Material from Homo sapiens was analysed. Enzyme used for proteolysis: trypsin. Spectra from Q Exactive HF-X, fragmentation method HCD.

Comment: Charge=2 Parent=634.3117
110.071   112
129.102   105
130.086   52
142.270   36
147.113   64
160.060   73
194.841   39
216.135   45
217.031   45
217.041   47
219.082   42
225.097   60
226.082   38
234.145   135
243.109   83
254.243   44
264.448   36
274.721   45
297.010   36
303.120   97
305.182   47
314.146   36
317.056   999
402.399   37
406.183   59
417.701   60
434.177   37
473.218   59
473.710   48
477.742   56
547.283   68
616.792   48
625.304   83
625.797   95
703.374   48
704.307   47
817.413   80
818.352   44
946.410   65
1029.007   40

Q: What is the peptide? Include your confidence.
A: QNAHNGVNQASK
Posterior probability: 99%

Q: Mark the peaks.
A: 147.113 = y1+ | 234.145 = y2+ | 305.182 = y3+ | 547.283 = y5+ | 703.374 = y7+ | 817.413 = y8+ | 477.742 = y9++ | 243.109 = b2+ | 314.146 = b3+ | 129.102 = y1-H2O+ | 130.086 = y1-NH3+ | 216.135 = y2-H2O+ | 225.097 = b2-H2O+ | 226.082 = b2-NH3+ | 434.177 = b4-NH3+ | 704.307 = b7-NH3+ | 818.352 = b8-NH3+ | 946.410 = b9-NH3+ | 473.218 = b9-H2O++ | 473.710 = b9-NH3++ | 625.304 = parent-H2O++ | 625.797 = parent-NH3++ | 110.071 = imm(H)

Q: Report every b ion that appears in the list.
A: b2 and b3.

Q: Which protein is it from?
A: Suprabasin (SBSN, Q6UWP8), residues 528 to 539.

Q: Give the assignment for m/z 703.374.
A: m/z 703.374 = y7+; the last 7 residues (GVNQASK), charge 1+.